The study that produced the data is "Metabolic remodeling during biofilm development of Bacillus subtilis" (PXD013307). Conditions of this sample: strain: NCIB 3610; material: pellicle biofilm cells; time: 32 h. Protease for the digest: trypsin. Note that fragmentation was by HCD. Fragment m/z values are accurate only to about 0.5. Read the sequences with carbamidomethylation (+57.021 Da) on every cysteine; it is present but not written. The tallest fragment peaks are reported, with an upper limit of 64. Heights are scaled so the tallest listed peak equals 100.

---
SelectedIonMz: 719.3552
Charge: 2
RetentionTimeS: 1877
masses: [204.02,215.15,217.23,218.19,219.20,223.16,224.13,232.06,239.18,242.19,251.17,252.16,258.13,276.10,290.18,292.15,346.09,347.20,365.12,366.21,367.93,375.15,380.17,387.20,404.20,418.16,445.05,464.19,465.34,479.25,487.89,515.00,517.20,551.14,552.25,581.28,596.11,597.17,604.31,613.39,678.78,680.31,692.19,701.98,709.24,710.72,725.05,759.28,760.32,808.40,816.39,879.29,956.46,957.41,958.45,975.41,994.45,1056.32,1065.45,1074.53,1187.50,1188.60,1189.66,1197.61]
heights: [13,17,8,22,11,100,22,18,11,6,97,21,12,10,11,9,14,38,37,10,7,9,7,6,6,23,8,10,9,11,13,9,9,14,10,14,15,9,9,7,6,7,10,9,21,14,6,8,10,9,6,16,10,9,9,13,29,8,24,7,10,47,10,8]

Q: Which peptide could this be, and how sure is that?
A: HLSEEYQSVFAK (confidence 99%)

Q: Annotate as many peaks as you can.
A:
- y2, 218.19
- a2, 223.16
- b2, 251.17
- y3-H2O, 347.20
- y3, 365.12
- y3 isotope, 366.21
- b6^2, 380.17
- y4, 464.19
- y5, 551.14
- b5, 596.11
- b6, 759.28
- b8-H2O, 956.46
- b9-NH3, 1056.32
- y10, 1187.50

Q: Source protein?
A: Polyketide synthase PksN (pksN, O31782), residues 2520 to 2531.

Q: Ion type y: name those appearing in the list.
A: y2, y3, y4, y5 and y10.

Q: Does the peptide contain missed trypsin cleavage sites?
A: Missed sites: 0.